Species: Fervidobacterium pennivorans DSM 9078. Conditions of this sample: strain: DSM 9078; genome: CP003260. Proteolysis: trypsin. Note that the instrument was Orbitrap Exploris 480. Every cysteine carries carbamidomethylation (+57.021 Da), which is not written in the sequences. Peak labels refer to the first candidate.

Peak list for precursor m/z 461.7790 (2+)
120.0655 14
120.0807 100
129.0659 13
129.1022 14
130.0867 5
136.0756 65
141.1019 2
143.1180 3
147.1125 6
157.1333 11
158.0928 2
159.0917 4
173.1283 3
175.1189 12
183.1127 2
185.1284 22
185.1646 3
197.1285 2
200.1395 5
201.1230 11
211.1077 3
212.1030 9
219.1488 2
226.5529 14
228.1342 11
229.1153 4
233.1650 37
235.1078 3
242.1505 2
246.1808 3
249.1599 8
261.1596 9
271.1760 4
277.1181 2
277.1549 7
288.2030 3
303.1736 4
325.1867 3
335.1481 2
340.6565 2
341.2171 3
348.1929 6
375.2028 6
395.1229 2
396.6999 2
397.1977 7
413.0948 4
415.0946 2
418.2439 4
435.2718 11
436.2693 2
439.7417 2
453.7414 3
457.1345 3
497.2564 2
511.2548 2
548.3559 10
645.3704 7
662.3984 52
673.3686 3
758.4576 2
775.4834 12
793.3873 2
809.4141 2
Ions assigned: {"y1+": 175.1189, "y2+": 288.2030, "y3+": 435.2718, "y4+": 548.3559, "y5+": 662.3984, "y6+": 775.4834, "b2+": 261.1596, "b3+": 375.2028, "y1-NH3+": 158.0928, "y2-NH3+": 271.1760, "y3-NH3+": 418.2439, "y5-NH3+": 645.3704, "y6-NH3+": 758.4576, "a2+": 233.1650, "int(LN-CO)": 200.1395, "int(LN)": 228.1342, "int(LNL)": 341.2171, "imm(F)": 120.0807}
Proposed peptide: FLNLFLR
Estimated confidence: 95%
Also possible: nothing close
Molecular formula: C46H71N11O9
Error: -0.2 ppm
Cleavages seen: 6 of 6
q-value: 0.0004
Protein: Sodium ion-translocating decarboxylase, beta subunit (Ferpe_1665, H9UDY0)
Location: 305-311
Measured neutral mass: 921.543 Da
Stretches of unproven order: none